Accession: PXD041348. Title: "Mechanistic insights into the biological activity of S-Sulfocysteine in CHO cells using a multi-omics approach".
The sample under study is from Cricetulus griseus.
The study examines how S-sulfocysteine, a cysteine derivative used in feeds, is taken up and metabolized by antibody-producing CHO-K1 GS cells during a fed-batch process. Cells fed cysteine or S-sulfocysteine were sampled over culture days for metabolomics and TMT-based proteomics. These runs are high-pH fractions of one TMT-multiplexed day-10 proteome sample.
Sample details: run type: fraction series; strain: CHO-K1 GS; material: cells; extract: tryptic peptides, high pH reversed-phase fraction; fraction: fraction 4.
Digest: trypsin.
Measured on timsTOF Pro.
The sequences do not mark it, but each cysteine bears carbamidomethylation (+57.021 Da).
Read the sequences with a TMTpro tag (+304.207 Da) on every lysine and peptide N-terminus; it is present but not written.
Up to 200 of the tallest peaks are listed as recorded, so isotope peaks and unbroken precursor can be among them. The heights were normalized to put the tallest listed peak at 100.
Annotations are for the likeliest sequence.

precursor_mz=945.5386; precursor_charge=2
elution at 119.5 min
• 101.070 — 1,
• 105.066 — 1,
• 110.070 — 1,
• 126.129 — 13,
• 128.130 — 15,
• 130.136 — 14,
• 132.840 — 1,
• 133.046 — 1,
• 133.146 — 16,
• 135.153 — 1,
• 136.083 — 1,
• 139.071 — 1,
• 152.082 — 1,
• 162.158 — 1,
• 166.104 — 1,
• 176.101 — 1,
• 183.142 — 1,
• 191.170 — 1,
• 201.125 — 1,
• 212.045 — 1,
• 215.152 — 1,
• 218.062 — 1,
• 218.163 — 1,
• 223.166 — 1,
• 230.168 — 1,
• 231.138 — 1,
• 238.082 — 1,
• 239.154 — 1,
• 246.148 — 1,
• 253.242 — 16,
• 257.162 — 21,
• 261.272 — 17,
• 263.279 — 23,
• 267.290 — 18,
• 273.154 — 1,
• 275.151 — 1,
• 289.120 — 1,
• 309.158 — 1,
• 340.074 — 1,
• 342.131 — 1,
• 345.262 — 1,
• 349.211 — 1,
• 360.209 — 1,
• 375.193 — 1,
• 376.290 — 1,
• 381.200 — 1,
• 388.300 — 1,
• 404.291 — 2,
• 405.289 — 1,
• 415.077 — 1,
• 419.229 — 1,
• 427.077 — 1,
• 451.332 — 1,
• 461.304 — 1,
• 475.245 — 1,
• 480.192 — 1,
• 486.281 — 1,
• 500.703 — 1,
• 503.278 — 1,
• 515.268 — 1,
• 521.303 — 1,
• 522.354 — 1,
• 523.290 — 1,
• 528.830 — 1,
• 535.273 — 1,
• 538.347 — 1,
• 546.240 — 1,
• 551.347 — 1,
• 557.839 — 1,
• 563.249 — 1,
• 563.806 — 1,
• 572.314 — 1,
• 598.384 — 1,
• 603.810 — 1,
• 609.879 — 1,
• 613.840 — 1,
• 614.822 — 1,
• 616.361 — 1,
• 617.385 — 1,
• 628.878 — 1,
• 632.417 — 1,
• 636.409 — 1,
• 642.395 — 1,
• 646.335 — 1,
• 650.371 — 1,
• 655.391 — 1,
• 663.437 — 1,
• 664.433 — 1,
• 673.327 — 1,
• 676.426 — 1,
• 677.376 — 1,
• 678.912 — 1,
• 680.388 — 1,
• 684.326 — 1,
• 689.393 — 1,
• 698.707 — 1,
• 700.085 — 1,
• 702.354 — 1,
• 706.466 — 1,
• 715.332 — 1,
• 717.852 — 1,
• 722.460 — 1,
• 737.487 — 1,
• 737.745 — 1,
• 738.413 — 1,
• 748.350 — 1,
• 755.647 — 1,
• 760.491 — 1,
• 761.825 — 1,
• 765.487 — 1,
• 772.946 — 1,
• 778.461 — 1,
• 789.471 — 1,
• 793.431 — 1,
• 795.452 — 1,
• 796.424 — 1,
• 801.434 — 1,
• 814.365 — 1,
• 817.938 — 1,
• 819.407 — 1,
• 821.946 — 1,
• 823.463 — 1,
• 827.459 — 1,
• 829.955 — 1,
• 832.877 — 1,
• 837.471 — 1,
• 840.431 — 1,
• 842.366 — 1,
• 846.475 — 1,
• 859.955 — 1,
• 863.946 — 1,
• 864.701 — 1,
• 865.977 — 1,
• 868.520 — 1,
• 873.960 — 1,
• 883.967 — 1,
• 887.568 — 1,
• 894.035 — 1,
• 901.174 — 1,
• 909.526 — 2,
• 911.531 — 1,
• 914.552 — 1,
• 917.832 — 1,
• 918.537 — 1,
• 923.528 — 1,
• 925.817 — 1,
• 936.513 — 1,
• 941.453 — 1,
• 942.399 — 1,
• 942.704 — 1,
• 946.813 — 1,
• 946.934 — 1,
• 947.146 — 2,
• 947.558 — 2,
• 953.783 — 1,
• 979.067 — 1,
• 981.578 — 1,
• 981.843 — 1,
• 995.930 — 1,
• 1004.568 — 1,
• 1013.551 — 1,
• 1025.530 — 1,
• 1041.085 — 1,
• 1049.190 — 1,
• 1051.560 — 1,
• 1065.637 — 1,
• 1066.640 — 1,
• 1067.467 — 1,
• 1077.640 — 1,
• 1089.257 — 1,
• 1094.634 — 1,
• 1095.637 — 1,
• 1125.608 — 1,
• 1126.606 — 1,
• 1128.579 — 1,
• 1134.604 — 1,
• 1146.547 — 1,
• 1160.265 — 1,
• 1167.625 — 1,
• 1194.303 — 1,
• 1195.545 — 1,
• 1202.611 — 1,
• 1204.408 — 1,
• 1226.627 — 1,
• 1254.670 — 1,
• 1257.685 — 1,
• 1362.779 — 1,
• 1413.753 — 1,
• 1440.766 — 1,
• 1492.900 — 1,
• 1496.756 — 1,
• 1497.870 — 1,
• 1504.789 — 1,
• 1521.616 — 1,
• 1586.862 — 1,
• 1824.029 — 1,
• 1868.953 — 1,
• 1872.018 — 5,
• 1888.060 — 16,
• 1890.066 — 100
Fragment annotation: 636.409 (y3 +GQK), 796.424 (y4 +C), 909.526 (y5 +L), 1125.608 (y7 +TD), 1226.627 (y8 +T), 551.347 (b2 +VF), 664.433 (b3 +I), 765.487 (b4 +T), 1094.634 (b7 +TDL), 1254.670 (b8 +C), 376.290 (a1), 737.487 (a4), 1066.640 (a7), 936.513 (precursor-18^2), 1890.066 (precursor), 101.070 (immonium Q), 126.129 (reporter), 128.130 (reporter), 130.136 (reporter), 133.146 (reporter), 135.153 (reporter), 1095.637 (b7 M+1)
Interpretation: VFITTDLCGQK (confidence 0.90)
Modifications: only the fixed ones; Chemical formula: C72[13C]14H142N16[15N]4O24S; Mass error: +2.6 ppm; Cleavages seen: 6 of 10; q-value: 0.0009; Precursor neutral mass: 1889.063 Da